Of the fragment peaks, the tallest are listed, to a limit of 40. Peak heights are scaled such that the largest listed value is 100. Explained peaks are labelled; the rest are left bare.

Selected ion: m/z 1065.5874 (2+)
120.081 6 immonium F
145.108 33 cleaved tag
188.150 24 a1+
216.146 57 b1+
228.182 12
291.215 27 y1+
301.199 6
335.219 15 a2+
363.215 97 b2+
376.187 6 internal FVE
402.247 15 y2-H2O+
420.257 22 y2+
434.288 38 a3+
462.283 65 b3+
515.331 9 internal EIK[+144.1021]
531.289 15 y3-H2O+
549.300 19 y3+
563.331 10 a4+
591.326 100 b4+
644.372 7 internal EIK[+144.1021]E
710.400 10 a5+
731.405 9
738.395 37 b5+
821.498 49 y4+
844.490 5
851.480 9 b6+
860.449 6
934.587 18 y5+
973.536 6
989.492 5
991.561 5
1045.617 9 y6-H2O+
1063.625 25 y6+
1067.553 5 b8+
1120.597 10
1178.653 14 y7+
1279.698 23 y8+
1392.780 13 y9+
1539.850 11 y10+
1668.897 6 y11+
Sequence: [+144.1021]-AFVEFLTDEIK[+144.1021]EEK[+144.1021]
Conf.: secure
PTMs: an iTRAQ 4-plex tag on the N-terminus, an iTRAQ 4-plex tag on K11 and an iTRAQ 4-plex tag on K14 | Chemical formula: C90[13C]9H156N19[15N]3O29 | Explained intensity: 93% | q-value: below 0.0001 | Measured neutral mass: 2129.160 Da | Residues whose order the peaks leave open: none

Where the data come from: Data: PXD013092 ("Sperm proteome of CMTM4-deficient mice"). The specimen is from Mus musculus. Sample details: material: sperm; itraq mix: Cmtm4 knockout and wild type. Digestion was done with trypsin. The instrument used was Q Exactive.